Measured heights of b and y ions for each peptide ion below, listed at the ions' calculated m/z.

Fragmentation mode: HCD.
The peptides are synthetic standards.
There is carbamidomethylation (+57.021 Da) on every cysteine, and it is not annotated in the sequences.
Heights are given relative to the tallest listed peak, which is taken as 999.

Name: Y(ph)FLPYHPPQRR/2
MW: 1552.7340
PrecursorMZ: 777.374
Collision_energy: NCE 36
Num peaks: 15
175.119 310 y1
327.196 90 y5²⁺
391.105 210 b2
395.725 160 y6²⁺
504.189 100 b3
525.783 999 y8²⁺
556.331 90 y4
582.325 180 y9²⁺
601.242 30 b4
653.384 699 y5
655.859 50 y10²⁺
790.443 60 y6
901.364 170 b6
953.506 20 y7
1050.559 80 y8

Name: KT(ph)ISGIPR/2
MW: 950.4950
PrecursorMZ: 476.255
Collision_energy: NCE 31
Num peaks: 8
175.119 67 y1
272.172 144 y2
310.116 111 b2
385.256 11 y3
442.277 133 y4
529.309 566 y5
642.393 999 y6
823.407 22 y7

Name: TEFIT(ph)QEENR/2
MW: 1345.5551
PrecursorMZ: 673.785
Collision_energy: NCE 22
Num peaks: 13
175.119 120 y1
231.098 619 b2
289.162 120 y2
378.166 490 b3
418.204 110 y3
491.250 250 b4
547.247 260 y4
558.740 999 y8²⁺
675.306 250 y5
856.320 500 y6
929.365 80 b7
969.404 320 y7
1116.472 430 y8

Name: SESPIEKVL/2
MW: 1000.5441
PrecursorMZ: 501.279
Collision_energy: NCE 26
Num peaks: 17
132.102 240 y1
217.082 999 b2
231.170 70 y2
304.114 420 b3
349.726 579 y6²⁺
359.265 110 y3
386.198 20 b7²⁺
393.242 859 y7²⁺
401.167 20 b4
435.732 70 b8²⁺
488.308 140 y4
601.392 130 y5
643.293 100 b6
698.445 799 y6
771.388 100 b7
785.477 779 y7
870.457 290 b8

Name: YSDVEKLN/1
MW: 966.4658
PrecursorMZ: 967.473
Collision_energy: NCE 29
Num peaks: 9
366.130 120 b3
374.240 230 y3
465.198 110 b4
503.282 160 y4
594.241 250 b5
602.351 60 y5
717.378 40 y6
722.336 200 b6
835.420 999 b7

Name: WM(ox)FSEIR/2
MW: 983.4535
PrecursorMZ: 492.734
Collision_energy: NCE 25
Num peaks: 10
175.119 90 y1
288.203 250 y2
334.122 290 b2
399.694 40 y6²⁺
417.246 40 y3
481.190 40 b3
504.278 260 y4
651.346 999 y5
697.265 10 b5
798.381 420 y6

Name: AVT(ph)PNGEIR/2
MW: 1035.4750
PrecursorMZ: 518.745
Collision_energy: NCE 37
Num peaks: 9
171.113 200 b2
175.119 400 y1
288.203 390 y2
343.185 210 y6²⁺
352.127 110 b3
417.246 40 y3
474.267 400 y4
588.310 330 y5
685.363 999 y6

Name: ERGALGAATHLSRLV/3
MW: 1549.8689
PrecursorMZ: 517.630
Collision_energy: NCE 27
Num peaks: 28
118.086 40 y1
231.170 20 y2
286.151 40 b2
328.180 80 b7²⁺
362.727 849 y6²⁺
363.698 70 b8²⁺
387.271 40 y3
413.251 430 y7²⁺
414.222 130 b9²⁺
448.769 150 y8²⁺
474.303 719 y4
482.752 739 b10²⁺
484.288 40 y9²⁺
512.799 110 y10²⁺
527.294 30 b5
539.294 350 b11²⁺
569.341 40 y11²⁺
582.810 60 b12²⁺
584.315 100 b6
587.388 999 y5
633.370 80 y13²⁺
655.352 260 b7
660.860 50 b13²⁺
724.446 430 y6
726.389 390 b8
825.494 120 y7
827.437 460 b9
896.531 40 y8

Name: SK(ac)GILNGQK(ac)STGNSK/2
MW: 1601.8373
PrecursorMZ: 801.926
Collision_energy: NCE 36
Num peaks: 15
147.113 30 y1
234.145 80 y2
258.145 569 b2
315.166 999 b3
348.188 60 y3
405.209 150 y4
428.250 140 b4
506.257 200 y5
541.334 20 b5
593.289 370 y6
763.394 200 y7
948.474 230 y9
1062.517 250 y10
1175.601 230 y11
1345.707 130 y13

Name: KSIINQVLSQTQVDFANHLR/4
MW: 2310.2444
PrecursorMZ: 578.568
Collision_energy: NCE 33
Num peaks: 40
175.119 370 y1
213.135 20 y3²⁺
216.134 40 b2
221.655 10 b4²⁺
270.156 30 y4²⁺
278.676 210 b5²⁺
288.203 240 y2
305.675 30 y5²⁺
329.218 250 b3
342.706 519 b6²⁺
379.209 170 y6²⁺
392.240 130 b7²⁺
400.876 20 y10³⁺
425.262 190 y3
436.722 150 y7²⁺
442.302 370 b4
443.562 20 y11³⁺
448.782 20 b8²⁺
472.572 10 y12³⁺
486.257 180 y8²⁺
492.298 40 b9²⁺
539.305 410 y4
550.286 130 y9²⁺
556.345 240 b5
600.810 490 y10²⁺
606.851 10 b11²⁺
610.342 330 y5
664.839 140 y11²⁺
684.404 999 b6
708.355 609 y12²⁺
757.410 350 y6
764.897 460 y13²⁺
783.472 480 b7
814.431 60 y14²⁺
872.437 589 y7
896.556 70 b8
971.506 370 y8
983.588 20 b9
1099.564 160 y9
1200.612 140 y10

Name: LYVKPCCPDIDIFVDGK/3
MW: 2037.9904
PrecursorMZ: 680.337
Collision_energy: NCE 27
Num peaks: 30
147.113 50 y1
204.134 160 y2
277.155 549 b2
319.161 160 y3
376.223 80 b3
418.230 100 y4
453.750 20 y8²⁺
461.220 40 b7²⁺
504.318 20 b4
559.790 260 y10²⁺
565.298 280 y5
567.260 100 b9²⁺
639.805 50 y11²⁺
678.382 190 y6
681.315 70 b11²⁺
719.821 20 y12²⁺
761.401 80 b6
768.347 749 y13²⁺
793.409 460 y7
832.395 440 y14²⁺
881.929 999 y15²⁺
906.493 280 y8
921.432 170 b7
963.460 430 y16²⁺
1021.520 80 y9
1118.573 300 y10
1133.512 130 b9
1278.604 40 y11
1361.623 40 b11
1535.687 110 y13